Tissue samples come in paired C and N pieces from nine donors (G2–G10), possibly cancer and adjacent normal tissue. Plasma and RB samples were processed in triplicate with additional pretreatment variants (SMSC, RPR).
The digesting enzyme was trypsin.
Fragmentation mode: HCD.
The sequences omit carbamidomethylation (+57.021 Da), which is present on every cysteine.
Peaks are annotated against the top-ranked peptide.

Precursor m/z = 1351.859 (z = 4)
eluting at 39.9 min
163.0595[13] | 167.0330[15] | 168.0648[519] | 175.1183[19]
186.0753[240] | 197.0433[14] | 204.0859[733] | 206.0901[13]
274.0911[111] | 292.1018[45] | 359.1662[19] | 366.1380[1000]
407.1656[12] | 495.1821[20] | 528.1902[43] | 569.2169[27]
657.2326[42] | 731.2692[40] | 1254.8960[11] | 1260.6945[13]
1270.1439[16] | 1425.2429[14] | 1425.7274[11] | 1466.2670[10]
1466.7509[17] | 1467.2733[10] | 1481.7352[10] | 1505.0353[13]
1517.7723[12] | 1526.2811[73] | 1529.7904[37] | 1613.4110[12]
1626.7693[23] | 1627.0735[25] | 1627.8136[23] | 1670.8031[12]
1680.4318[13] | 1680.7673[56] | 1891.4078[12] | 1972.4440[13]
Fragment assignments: no assignments
Ranking: unidentified